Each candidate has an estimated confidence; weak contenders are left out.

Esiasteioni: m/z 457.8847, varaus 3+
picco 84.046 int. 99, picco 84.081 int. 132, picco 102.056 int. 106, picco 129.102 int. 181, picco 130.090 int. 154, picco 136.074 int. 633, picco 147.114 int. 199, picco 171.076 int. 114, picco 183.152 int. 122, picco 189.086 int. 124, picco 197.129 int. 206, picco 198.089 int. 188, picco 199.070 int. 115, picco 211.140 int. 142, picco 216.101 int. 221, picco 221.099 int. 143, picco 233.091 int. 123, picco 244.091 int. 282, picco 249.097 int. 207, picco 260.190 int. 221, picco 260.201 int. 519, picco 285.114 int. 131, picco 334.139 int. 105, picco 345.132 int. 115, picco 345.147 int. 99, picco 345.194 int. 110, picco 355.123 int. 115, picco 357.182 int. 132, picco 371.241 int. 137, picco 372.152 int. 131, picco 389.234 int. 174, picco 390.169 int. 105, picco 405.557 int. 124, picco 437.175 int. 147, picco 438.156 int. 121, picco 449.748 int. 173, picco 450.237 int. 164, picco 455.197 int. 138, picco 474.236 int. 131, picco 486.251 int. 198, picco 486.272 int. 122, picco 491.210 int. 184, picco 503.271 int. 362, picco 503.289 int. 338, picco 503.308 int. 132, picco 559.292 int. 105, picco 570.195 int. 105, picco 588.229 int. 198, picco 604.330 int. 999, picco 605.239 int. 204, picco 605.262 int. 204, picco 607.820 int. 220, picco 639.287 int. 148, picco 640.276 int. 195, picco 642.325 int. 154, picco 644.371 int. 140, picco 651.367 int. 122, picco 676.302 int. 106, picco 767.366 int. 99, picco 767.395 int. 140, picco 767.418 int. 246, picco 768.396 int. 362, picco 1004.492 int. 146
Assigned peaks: y1 +K at 147.114 | y2 +L at 260.201 | y3 +E at 389.234 | y4 +N at 503.289 | y5 +T at 604.330 | y6 +Y at 767.395 | y9^3+ +STN at 357.182 | b2 +QS at 216.101 | b4 +SS at 390.169 | b5 +T at 491.210 | b6 +N at 605.262 | y1-H2O at 129.102 | y4-NH3 at 486.251 | b2-H2O at 198.089 | b2-NH3 at 199.070 | b3-H2O at 285.114 | b4-H2O at 372.152 | b6-NH3 at 588.229 | TNE internal at 345.147 | imm(E-H2O) at 84.046 | imm(K-NH3) at 84.081 | imm(E) at 102.056 | imm(Y) at 136.074
Suggested sequence: QSSSTNYTNELK
Conf.: high
Formula: C56H90N16O24
Explained intensity: 46%
Bonds covered: 10 of 11
Species: Homo sapiens
Precursor neutral mass: 1370.632 Da

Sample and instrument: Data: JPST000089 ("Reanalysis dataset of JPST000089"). The material is from Homo sapiens. Fibroblast protein digest analysed without prefractionation on a 2 m monolithic silica C18 capillary column, TripleTOF 5600; searched with ProteinPilot, X!Tandem and Comet against UniProt/Swiss-Prot human, 1% FDR by target-decoy. Recorded for this sample: strain: TIG-120; material: dermal fibroblast cells. Protease for the digest: trypsin. The instrument used was TripleTOF 5600.